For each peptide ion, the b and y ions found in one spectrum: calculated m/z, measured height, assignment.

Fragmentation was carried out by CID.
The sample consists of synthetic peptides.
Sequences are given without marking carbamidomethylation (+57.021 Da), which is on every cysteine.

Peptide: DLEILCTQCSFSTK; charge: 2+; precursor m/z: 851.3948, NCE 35
248.16/2 [y2];335.19/16 [y3];358.16/25 [b3];429.19/1 [y7++];471.24/32 [b4];479.72/1 [y8++];482.26/11 [y4];559.73/2 [y9++]
569.29/21 [y5];584.33/34 [b5];616.28/4 [y10++];672.82/14 [y11++];729.32/29 [y6];737.34/16 [y12++];744.36/20 [b6];857.38/2 [y7]
958.43/38 [y8];973.47/13 [b8];1118.46/100 [y9];1133.50/13 [b9];1220.53/9 [b10];1231.54/69 [y10];1344.63/17 [y11];1367.60/22 [b11]
1454.63/8 [b12];1473.67/1 [y12];1555.68/4 [b13]

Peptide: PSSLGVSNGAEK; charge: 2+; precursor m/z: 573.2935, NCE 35
185.09/9 [b2];272.12/12 [b3];276.16/4 [y2];303.15/1 [y6++];347.19/1 [y3];381.19/3 [y8++];385.21/16 [b4];404.21/7 [y4]
442.23/11 [b5];481.25/7 [y10++];518.26/12 [y5];524.77/12 [y11++];541.30/49 [b6];605.29/50 [y6];628.33/5 [b7];704.36/24 [y7]
742.37/5 [b8];761.38/100 [y8];799.39/2 [b9];870.43/4 [b10];874.46/20 [y9];961.49/40 [y10];999.47/15 [b11];1048.53/14 [y11]

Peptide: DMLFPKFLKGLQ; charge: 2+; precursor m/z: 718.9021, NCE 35
247.07/20 [b2];260.16/1 [y2];317.18/1 [y3];353.22/1 [y6++];360.16/29 [b3];417.27/5 [y7++];440.23/1 [b7++];445.28/6 [y4]
465.79/11 [y8++];507.23/7 [b4];539.33/24 [y9++];558.36/4 [y5];560.81/1 [b9++];589.33/2 [b10++];595.87/12 [y10++];604.28/1 [b5]
645.87/6 [b11++];661.39/27 [y11++];705.43/8 [y6];732.37/1 [b6];833.52/6 [y7];879.44/3 [b7];930.58/100 [y8];992.53/5 [b8]
1077.65/14 [y9];1120.62/9 [b9];1177.64/3 [b10];1190.73/2 [y10];1290.73/11 [b11]

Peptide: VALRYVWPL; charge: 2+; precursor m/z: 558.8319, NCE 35
171.11/1 [b2];220.65/1 [b4++];229.15/59 [y2];284.20/1 [b3];302.18/1 [b5++];415.23/46 [y3];417.24/1 [y6++];440.30/2 [b4]
444.76/2 [b7++];473.78/3 [y7++];493.28/34 [b8++];509.30/1 [y8++];514.30/2 [y4];603.36/1 [b5];677.37/1 [y5];702.43/52 [b6]
833.47/1 [y6];888.51/100 [b7];946.55/3 [y7];985.56/1 [b8];1017.59/1 [y8]

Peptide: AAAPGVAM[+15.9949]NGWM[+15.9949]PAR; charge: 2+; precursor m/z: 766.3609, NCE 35
214.12/1 [b3];246.16/1 [y2];311.17/1 [b4];343.21/10 [y3];368.19/1 [b5];424.20/1 [y7++];467.26/4 [b6];490.24/4 [y4]
538.30/2 [b7];582.77/1 [y10++];611.28/1 [y11++];659.81/100 [y12++];676.32/1 [y5];685.33/2 [b8];695.32/22 [y13++];730.84/1 [y14++]
733.35/2 [y6];799.38/1 [b9];847.39/2 [y7];856.40/1 [b10];994.42/4 [y8];1042.48/3 [b11];1065.46/9 [y9];1164.53/1 [y10]
1189.51/12 [b12];1221.55/1 [y11];1286.57/1 [b13];1318.60/3 [y12];1357.60/3 [b14];1389.64/1 [y13]

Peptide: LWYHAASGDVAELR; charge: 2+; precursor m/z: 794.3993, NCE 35
288.20/10 [y2];300.17/8 [b2];380.20/1 [y7++];415.20/1 [b7++];417.25/3 [y3];459.24/1 [y9++];463.23/3 [b3];488.28/5 [y4]
501.23/1 [b9++];563.29/49 [y11++];586.28/3 [b11++];587.35/28 [y5];600.29/18 [b4];644.82/45 [y12++];650.80/1 [b12++];671.33/46 [b5]
702.38/7 [y6];707.34/1 [b13++];737.86/11 [y13++];742.37/26 [b6];759.40/29 [y7];829.40/11 [b7];846.43/53 [y8];886.42/3 [b8]
917.47/100 [y9];988.51/89 [y10];1001.45/17 [b9];1100.52/8 [b10];1125.56/34 [y11];1171.55/3 [b11];1288.63/12 [y12];1300.60/13 [b12]
1413.68/5 [b13]

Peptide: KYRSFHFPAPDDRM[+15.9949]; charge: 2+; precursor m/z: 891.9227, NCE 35
292.17/2 [b2];322.15/13 [y2];409.18/1 [y7++];437.18/31 [y3];448.27/6 [b3];532.28/1 [b8++];535.30/2 [b4];551.24/2 [y9++]
552.21/2 [y4];616.32/2 [b10++];649.26/5 [y5];668.29/2 [y11++];673.84/1 [b11++];682.37/5 [b5];720.30/3 [y6];731.35/4 [b12++]
746.34/7 [y12++];809.40/63 [b13++];817.35/21 [y7];819.43/15 [b6];964.42/6 [y8];966.49/12 [b7];1063.55/1 [b8];1101.48/3 [y9]
1134.58/10 [b9];1231.64/3 [b10];1248.55/3 [y10];1335.58/9 [y11];1346.66/100 [b11];1461.69/38 [b12];1491.68/1 [y12];1654.74/1 [y13]